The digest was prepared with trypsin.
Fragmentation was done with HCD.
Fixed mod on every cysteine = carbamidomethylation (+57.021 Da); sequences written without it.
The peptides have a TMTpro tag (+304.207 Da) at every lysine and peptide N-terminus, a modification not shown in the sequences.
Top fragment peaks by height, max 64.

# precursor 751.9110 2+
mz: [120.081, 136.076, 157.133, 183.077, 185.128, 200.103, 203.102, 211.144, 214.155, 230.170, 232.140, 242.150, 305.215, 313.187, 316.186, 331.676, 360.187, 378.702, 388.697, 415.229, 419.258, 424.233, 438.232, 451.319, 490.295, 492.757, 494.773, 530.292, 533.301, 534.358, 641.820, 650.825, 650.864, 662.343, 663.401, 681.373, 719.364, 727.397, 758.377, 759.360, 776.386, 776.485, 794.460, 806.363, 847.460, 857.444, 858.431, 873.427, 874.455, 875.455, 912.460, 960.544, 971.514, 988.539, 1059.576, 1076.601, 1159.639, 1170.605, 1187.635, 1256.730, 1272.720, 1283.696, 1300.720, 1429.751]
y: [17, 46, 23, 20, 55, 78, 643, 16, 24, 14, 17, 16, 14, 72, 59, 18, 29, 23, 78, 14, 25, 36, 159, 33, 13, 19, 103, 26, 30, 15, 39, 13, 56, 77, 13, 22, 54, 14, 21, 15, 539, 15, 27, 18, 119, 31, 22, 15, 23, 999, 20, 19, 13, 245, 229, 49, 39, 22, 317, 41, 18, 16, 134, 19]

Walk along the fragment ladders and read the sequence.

With a charge of 2+, the precursor at m/z 751.9110 amounts to 1501.807 Da as a neutral molecule.

b fragments, read from the N-terminus, starting with one proton (1.007):
b1 419.258: +418.251 = N with the terminal +304.21
b2 533.301: +114.043 = N
b3 662.343: +129.042 = E
b4 719.364: +57.021 = G
b5 776.386: +57.022 = G
b6 875.455: +99.069 = V
b7 988.539: +113.084 = L/I
b8 1059.576: +71.037 = A
b9 1187.635: +128.059 = Q
b10 1300.720: +113.085 = L/I
MH+ - H2O - last b ion: 184.08 = maybe P + S; order not shown

So far the sequence reads NNEGGVLAQL<gap 184.08>, with masses in place of the unread parts. Each L may be isoleucine.

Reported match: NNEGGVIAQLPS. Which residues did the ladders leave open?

PS accounts for the 184.08 gap (calc. 184.085).
Whole peptide: calculated 1501.806 Da, measured 1501.807.

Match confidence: almost certain
Peak labels:
875.455 b6
203.102 y2
776.386 b5
1187.635 b9
988.539 b7
1059.576 b8
1300.720 b10
847.460 a6
200.103 internal AQ
662.343 b3
313.187 internal IAQ
316.186 y3
185.128 internal IA
719.364 b4
1159.639 a9
857.444 b6-18
533.301 b2
419.258 b1
214.155 internal QL-28
157.133 internal IA-28
858.431 b6-17
1170.605 b9-17
758.377 b5-18
960.544 a7
1272.720 a10
1283.696 b10-17
242.150 internal QL
211.144 internal LP
759.360 b5-17
305.215 tag ion
971.514 b7-17